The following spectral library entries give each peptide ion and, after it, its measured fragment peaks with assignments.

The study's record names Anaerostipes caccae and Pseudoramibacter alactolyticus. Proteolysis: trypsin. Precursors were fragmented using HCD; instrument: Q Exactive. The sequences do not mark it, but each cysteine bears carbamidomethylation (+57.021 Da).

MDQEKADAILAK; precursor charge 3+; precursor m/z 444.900
(104.053 : 100) (M immonium)
(129.102 : 63) (y1-H2O)
(341.018 : 43)
(218.150 : 40) (y2)
(147.113 : 39) (y1)
(359.028 : 35)
(601.326 : 30) (y11 2+)
(130.087 : 27) (y1-NH3)
(331.236 : 24) (y3)
(701.426 : 23) (y7)
(535.302 : 22) (y10-NH3 2+)
(244.093 : 17) (internal-DQ)
(101.072 : 15) (Q immonium)
(133.061 : 15)
(201.070 : 11)
(829.511 : 10) (y8)
(174.058 : 10)
(535.797 : 9)
(871.392 : 9)
(219.080 : 9) (a2)
(149.045 : 9)
(247.075 : 9) (b2)
(758.323 : 9)
(630.377 : 9) (y6)
(515.354 : 8) (y5)
(371.192 : 8) (internal-ADAI)
(147.066 : 7)
(534.803 : 7) (y10-H2O 2+)
(499.284 : 7)
(958.554 : 7) (y9)
(429.090 : 7)
(240.134 : 6)
(227.066 : 6)
(463.225 : 6)
(592.811 : 5) (y11-NH3 2+)
(175.119 : 5)
(415.259 : 5) (y8 2+)
(213.161 : 5)
(157.134 : 5)
(185.165 : 5)
(676.380 : 5)
(675.377 : 5)
(872.409 : 5)
(117.066 : 4)
(572.267 : 4)
(143.118 : 4)
(687.295 : 4)
(159.076 : 4)
(200.138 : 4) (y2-H2O)
(258.108 : 4) (internal-QE)
(102.055 : 4) (E immonium)
(766.354 : 4)
(440.215 : 4)
(943.011 : 4)
(347.671 : 3)
(110.072 : 3)
(228.909 : 3)
(141.764 : 3)
Chance of being right: 0.99

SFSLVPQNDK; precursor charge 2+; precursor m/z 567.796
(601.295 : 100) (y5)
(207.113 : 76) (a2)
(86.097 : 56) (L/I immonium)
(120.081 : 33) (F immonium)
(235.108 : 24) (b2)
(129.103 : 24) (y1-H2O)
(304.129 : 23) (b3-H2O)
(84.081 : 21) (K-NH3 immonium)
(700.363 : 20) (y6)
(900.478 : 19) (y8)
(136.076 : 19)
(376.183 : 17) (y3)
(322.141 : 15) (b3)
(455.190 : 13) (internal-PQND)
(201.124 : 12) (internal-SL)
(417.214 : 11) (b4-H2O)
(147.113 : 11) (y1)
(173.129 : 11) (internal-SL-CO)
(226.118 : 9) (internal-PQ)
(102.056 : 8)
(87.056 : 8) (N immonium)
(84.045 : 8) (Q-NH3 immonium)
(258.160 : 7)
(340.161 : 7) (internal-PQN)
(583.281 : 6) (y5-H2O)
(110.072 : 6)
(246.128 : 6)
(130.086 : 6) (y1-NH3)
(115.087 : 6)
(143.118 : 6)
(101.071 : 5) (Q immonium)
(584.269 : 5) (y5-NH3)
(389.217 : 5)
(813.442 : 5) (y7)
(159.092 : 5)
(183.113 : 5) (internal-SL-H2O)
(104.054 : 4)
(162.091 : 4)
(175.120 : 4)
(487.217 : 4) (y4-NH3)
(274.121 : 4)
(244.166 : 4)
(185.165 : 4)
(197.129 : 4) (internal-VP)
(738.845 : 3)
(435.223 : 3) (b4)
(286.154 : 3)
(200.104 : 3)
(429.245 : 3)
(181.097 : 3)
(473.199 : 3)
(352.196 : 3)
(171.114 : 3)
(292.130 : 3)
(198.124 : 3) (internal-PQ-CO)
(295.114 : 3)
(155.118 : 3)
(120.089 : 3)
(682.343 : 3)
(183.149 : 3)
(641.334 : 3)
(572.277 : 2)
(504.239 : 2) (y4)
(199.182 : 2)
Chance of being right: 0.99